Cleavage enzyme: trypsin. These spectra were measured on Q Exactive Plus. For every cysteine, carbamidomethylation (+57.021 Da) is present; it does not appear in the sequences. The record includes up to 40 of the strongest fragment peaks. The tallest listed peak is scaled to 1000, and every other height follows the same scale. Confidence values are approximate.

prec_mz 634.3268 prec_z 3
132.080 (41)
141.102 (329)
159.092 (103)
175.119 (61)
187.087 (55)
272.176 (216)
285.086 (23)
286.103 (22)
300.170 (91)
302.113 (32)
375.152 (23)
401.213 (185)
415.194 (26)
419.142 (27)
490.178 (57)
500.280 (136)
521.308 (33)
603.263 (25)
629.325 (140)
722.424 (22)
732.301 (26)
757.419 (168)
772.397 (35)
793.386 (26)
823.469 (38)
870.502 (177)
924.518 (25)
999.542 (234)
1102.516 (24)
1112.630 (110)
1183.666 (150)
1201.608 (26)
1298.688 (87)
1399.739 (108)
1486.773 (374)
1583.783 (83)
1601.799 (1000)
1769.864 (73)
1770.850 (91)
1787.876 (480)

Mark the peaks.
y1 +R = 175.119; y3 +PE = 401.213; y4 +V = 500.280; y5 +E = 629.325; y6 +K = 757.419; y7 +L = 870.502; y8 +E = 999.542; y9 +L = 1112.630; y10 +A = 1183.666; y11 +D = 1298.688; y12 +T = 1399.739; y13 +S = 1486.773; y14 +D = 1601.799; y15 +W = 1787.876; b2 +IW = 300.170; b3 +D = 415.194; y14-H2O = 1583.783; y15-H2O = 1769.864; y15-NH3 = 1770.850; a2 = 272.176; WD internal = 302.113; STDA internal = 375.152; DSTD internal = 419.142; imm W = 159.092

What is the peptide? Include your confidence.
  IWDSTDALELKEVPER	0.99

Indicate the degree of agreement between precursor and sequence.
Calc. m/z 634.3265, error +0.4 ppm.